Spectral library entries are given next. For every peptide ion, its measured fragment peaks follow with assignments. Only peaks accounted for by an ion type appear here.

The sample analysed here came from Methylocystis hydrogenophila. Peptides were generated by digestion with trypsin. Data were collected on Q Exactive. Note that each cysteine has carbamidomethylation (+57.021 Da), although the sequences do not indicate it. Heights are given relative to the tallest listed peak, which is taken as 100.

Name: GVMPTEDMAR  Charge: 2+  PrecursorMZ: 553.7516
84.045 9 E-H2O immonium
88.040 2 D immonium
102.055 3 E immonium
104.053 88 M immonium
112.087 2 R-NH3 immonium
129.102 41 a2
157.097 20 b2
158.092 1 y1-NH3
171.113 9 internal PT-CO
175.119 20 y1
181.096 2 internal PT-H2O
199.108 7 internal PT
246.155 2 y2
288.137 3 b3
377.195 11 y3
401.179 4 y7-H2O²⁺
410.187 60 y7²⁺
443.175 3 internal PTED
466.698 1 y8-H2O²⁺
475.706 10 y8²⁺
492.223 7 y4
544.744 1 p-H2O²⁺
621.266 17 y5
704.301 3 y6-H2O
722.313 27 y6
801.353 5 y7-H2O
802.342 4 y7-NH3
819.366 100 y7
950.402 11 y8
Confidence in the match: 0.99

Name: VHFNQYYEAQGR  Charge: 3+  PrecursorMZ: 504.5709
110.072 6 H immonium
120.081 4 F immonium
136.076 100 Y immonium
158.093 3 y1-NH3
173.092 3 internal EA-CO
175.119 10 y1
183.077 2 internal EA-H2O
200.104 2 internal AQ
201.087 3 internal EA
215.114 2 y2-NH3
232.140 6 y2
237.135 13 b2
249.626 2 b4²⁺
265.118 3 internal YE-CO
285.134 2 internal HF
293.113 4 internal YE
305.142 2 b5-NH3²⁺
313.656 3 b5²⁺
343.172 5 y3-NH3
360.199 8 y3
384.203 6 b3
390.174 2 internal FNQ
399.178 2 internal HFN
414.209 2 y4-NH3
431.236 32 y4
498.245 7 b4
527.235 2 internal HFNQ
542.268 8 y5-H2O
543.258 3 y5-NH3
560.279 43 y5
598.311 3 a5
609.275 4 b5-NH3
626.304 28 b5
706.308 2 y6-NH3
723.341 32 y6
761.368 3 a6
772.340 4 b6-NH3
789.368 13 b6
886.410 4 y7
952.430 2 b7
Confidence in the match: 0.99

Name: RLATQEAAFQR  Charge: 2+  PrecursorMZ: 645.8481
101.071 6 Q immonium
112.087 7 R-NH3 immonium
120.081 17 F immonium
157.109 9 y1-H2O
157.134 2 internal LA-CO
158.092 7 y1-NH3
175.119 46 y1
185.128 3 internal LA
253.166 2 b2-NH3
276.133 3 internal FQ
286.151 9 y2-NH3
303.179 3 y2
341.227 2 b3
347.170 3 internal AFQ
350.193 2 b6²⁺
385.711 5 b7²⁺
421.226 2 b8²⁺
433.220 7 y3-NH3
450.241 2 y3
521.289 2 y4
570.334 2 b5
575.285 20 y5-NH3
592.324 12 y5
636.853 10 p-H2O²⁺
637.337 100 p-NH3²⁺
699.377 14 b6
770.413 8 b7
813.455 3 a8
841.456 22 b8
849.420 3 y7
950.470 3 y8
960.527 3 a9
971.501 2 b9-NH3
988.521 15 b9
1021.506 9 y9
1116.589 16 b10
1117.578 8 y10-NH3
1134.589 14 y10
Confidence in the match: 0.99

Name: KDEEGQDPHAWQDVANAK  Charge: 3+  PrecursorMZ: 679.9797
147.113 11 y1
186.087 4 internal GQ
200.140 2 y2-H2O
207.125 7 internal PH-CO
209.104 2 internal HA
218.150 10 y2
226.119 4 b2-H2O
227.101 2 b2-NH3
235.119 46 internal PH
244.093 2 internal QD
244.129 5 b2
301.114 2 internal GQD
306.157 7 internal PHA
315.163 4 y3-NH3
332.193 9 y3
355.161 2 b3-H2O
373.171 3 b3
403.230 11 y4
502.216 5 b4
502.299 12 y5
518.721 10 b9²⁺
554.241 5 b10²⁺
561.774 2 y10-NH3²⁺
570.283 24 y10²⁺
609.806 7 y11-H2O²⁺
610.302 10 y11-NH3²⁺
617.329 7 y6
618.810 100 y11²⁺
620.295 4 internal PHAWQ
687.288 6 b6
728.357 5 y7-NH3
735.319 7 internal PHAWQD
745.387 10 y7
784.310 9 b7-H2O
785.297 11 b7-NH3
802.321 97 b7
818.355 6 b14²⁺
833.386 3 y15²⁺
853.879 6 b15²⁺
897.905 4 y16²⁺
910.894 1 b16²⁺
931.463 29 y8
946.909 3 y17-NH3²⁺
955.417 8 y17²⁺
1002.501 38 y9
1019.465 5 p²⁺
1236.612 5 y11
Confidence in the match: 0.99

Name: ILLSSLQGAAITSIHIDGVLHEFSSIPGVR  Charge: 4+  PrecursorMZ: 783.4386
215.140 8 internal IT
227.175 100 b2
242.150 15 internal LQ
251.150 6 internal IH
270.144 24 internal LSS-H2O
288.154 6 internal LSS
340.259 5 b3
401.239 6 internal LLSS
409.281 6 b4-H2O
411.236 5 y4-NH3
428.259 23 y4
496.312 7 b5-H2O
514.322 5 b5
564.795 24 y10²⁺
588.314 5 y16³⁺
628.368 4 y6
688.696 4 y19³⁺
699.393 13 y13²⁺
715.413 12 y7
756.894 20 y14²⁺
773.744 7 y22³⁺
792.764 26 y23³⁺
813.434 17 y15²⁺
835.447 22 y24³⁺
862.488 32 y8
881.969 30 y16²⁺
902.145 7 y26³⁺
931.168 13 y27³⁺
982.029 24 y18²⁺
991.526 28 y9
1032.551 49 y19²⁺
1089.081 37 y20²⁺
1124.604 34 y21²⁺
1128.588 15 y10
1188.642 53 y23²⁺
1244.166 16 y24-NH3²⁺
1252.652 7 y24²⁺
1397.736 22 y13
1512.791 24 y14
1625.862 6 y15
Confidence in the match: 0.99